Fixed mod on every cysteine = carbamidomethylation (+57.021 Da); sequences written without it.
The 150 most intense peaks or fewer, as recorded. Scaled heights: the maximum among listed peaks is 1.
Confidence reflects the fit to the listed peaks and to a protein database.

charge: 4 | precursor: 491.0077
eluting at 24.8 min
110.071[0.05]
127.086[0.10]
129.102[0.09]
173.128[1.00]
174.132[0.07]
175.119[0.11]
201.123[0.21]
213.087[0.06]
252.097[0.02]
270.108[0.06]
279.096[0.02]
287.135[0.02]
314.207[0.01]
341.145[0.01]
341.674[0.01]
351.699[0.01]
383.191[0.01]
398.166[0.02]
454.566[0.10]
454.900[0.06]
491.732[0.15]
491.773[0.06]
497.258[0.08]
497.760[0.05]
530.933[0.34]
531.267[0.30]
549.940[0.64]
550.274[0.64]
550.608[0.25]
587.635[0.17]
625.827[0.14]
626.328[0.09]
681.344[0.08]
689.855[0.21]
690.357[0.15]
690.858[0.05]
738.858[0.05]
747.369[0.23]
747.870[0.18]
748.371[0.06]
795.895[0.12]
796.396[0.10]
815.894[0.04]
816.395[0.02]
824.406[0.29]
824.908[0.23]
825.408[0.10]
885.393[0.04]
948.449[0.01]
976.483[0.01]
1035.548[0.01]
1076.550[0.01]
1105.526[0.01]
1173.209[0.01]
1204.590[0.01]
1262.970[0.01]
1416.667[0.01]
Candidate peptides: {"SLIGPDQKEYQRELER": 0.99}
Molecular formula: C84H137N25O29 | Precursor error: +0.1 ppm | Cleavages seen: 9 of 15 | Stretches of unproven order: S1-L2, K8-E9, Y10-Q11, R12-E15
Peak assignments: a2 (173.128), a2 iso1 (174.132), y1 (175.119), b2 (201.123), PD internal (213.087), GPD internal (270.108), y2-NH3 (287.135), b3 (314.207), PDQ internal (341.145), y5++ (351.699), IGPD internal (383.191), GPDQ internal (398.166), y7++ (497.258), y7++ iso1 (497.760), y12+++ (530.933), y12+++ iso1 (531.267), y13+++ (549.940), y13+++ iso1 (550.274), y13+++ iso2 (550.608), y14+++ (587.635), y9++ (625.827), y9++ iso1 (626.328), y10-NH3++ (681.344), y10++ (689.855), y10++ iso1 (690.357), y10++ iso2 (690.858), y11-NH3++ (738.858), y11++ (747.369), y11++ iso1 (747.870), y11++ iso2 (748.371), y12++ (795.895), y12++ iso1 (796.396), y13-NH3++ (815.894), y13-NH3++ iso1 (816.395), y13++ (824.406), y13++ iso1 (824.908), y13++ iso2 (825.408), y7-NH3 (976.483), y8-NH3 (1105.526)

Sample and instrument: The biological material was derived from Homo sapiens. Proteolysis: trypsin. Peptide fragmentation: HCD.